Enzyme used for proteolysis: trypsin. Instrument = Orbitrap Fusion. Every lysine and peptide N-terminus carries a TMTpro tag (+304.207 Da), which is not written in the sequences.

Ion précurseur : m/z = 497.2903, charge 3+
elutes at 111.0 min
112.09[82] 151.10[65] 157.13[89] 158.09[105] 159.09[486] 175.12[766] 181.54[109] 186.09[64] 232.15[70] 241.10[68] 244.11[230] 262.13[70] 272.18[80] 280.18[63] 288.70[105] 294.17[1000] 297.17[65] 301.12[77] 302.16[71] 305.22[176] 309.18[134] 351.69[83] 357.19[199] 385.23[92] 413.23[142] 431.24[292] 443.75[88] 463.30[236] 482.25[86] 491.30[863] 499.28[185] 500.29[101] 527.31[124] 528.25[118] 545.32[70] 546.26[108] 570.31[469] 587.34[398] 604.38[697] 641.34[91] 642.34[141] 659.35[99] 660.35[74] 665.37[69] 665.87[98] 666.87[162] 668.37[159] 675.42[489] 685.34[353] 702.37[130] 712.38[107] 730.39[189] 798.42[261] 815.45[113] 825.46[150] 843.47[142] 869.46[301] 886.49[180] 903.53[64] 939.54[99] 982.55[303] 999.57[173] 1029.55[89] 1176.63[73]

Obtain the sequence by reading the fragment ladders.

At charge 3+, a precursor m/z of 497.2903 gives a neutral mass of 1488.849 Da.

y series | from C-terminus | start H2O + H+ (19.018):
y1 175.12: +156.10 = R
y? 587.34: +412.22 = an unassigned stretch
y? 702.37: +115.03 = D
y? 815.45: +113.08 = L/I
y? 886.49: +71.04 = A
y? 999.57: +113.08 = L/I
Going from the last y ion to the whole peptide (MH+): 490.29 = W with the terminal +304.21

Start at 1.007 (a proton) and follow the b series from the N-terminus:
b1 491.30: +490.29 = W with the terminal +304.21
b2 604.38: +113.08 = L/I
b3 675.42: +71.04 = A
b5 903.53: +228.11 = perhaps D + L/I, or E + V, or M + P (order unknown)

Sequence with mass gaps: WLALD[gap 412.22]R. I and L are not distinguished.

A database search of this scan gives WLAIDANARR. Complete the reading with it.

412.22 Da is ANAR, whose residues add up to 412.218.
Total: 1488.849 Da calculated, 1488.849 Da from the precursor.

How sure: 0.99
Explained peaks: 112.09 is imm(R-NH3) | 158.09 is y1-NH3 | 159.09 is imm(W) | 175.12 is y1 | 186.09 is int. AN | 294.17 is y5^2 | 301.12 is int. DAN | 305.22 is whole tag | 351.69 is y6^2 | 385.23 is y3-NH3 | 413.23 is int. ANAR | 443.75 is y8^2 | 463.30 is a1 | 491.30 is b1 | 499.28 is y4-NH3 | 500.29 is y9^2 | 570.31 is y5-NH3 | 587.34 is y5 | 604.38 is b2 | 675.42 is b3 | 685.34 is y6-NH3 | 702.37 is y6 | 798.42 is y7-NH3 | 815.45 is y7 | 869.46 is y8-NH3 | 886.49 is y8 | 903.53 is b5 | 982.55 is y9-NH3 | 999.57 is y9